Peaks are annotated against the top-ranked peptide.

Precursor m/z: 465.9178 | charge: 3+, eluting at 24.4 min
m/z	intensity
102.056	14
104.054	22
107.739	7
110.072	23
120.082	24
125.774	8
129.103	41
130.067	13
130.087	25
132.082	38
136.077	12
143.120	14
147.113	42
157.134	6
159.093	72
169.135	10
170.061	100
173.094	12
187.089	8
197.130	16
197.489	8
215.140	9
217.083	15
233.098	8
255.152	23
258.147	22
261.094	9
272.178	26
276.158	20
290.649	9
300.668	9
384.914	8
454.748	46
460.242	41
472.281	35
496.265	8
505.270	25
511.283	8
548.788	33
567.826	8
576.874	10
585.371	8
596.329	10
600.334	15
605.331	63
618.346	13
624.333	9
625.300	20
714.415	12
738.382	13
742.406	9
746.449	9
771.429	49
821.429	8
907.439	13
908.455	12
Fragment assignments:
- y1, 147.113
- y2, 276.158
- y4, 472.281
- y5, 585.371
- y6, 714.415
- y7, 771.429
- y8²⁺, 454.748
- y9²⁺, 505.270
- y10²⁺, 548.788
- y11²⁺, 605.331
- y1-H2O, 129.103
- y1-NH3, 130.087
- y2-H2O, 258.147
- y2-NH3²⁺, 130.067
- y9-H2O²⁺, 496.265
- y11-H2O²⁺, 596.329
- a2, 272.178
- prec-NH3³⁺, 460.242
- internal PV-CO, 169.135
- internal PV, 197.130
- immonium E, 102.056
- immonium H, 110.072
- immonium W, 159.093
Best match: WLSTHGELPVEK [firm, 99%]
Elemental formula: C64H98N16O19; Calculated monoisotopic mass: 1394.7194 Da; Mass error: +8.7 ppm; Intensity explained: 57%; Bonds covered: 10 of 11; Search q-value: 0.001; Protein match: sulfate adenylyltransferase (SAMN02745219_03055, A0A1M6L4S9); Residues: 210-221; Measured neutral mass: 1394.732 Da; Specificity: one end was not made by the enzyme

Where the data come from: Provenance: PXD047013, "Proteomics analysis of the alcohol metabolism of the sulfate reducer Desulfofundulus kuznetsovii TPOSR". Sample organism: Desulfofundulus sp. TPOSR. The protease here was trypsin. Instrument = Orbitrap Exploris 480; fragmentation = HCD.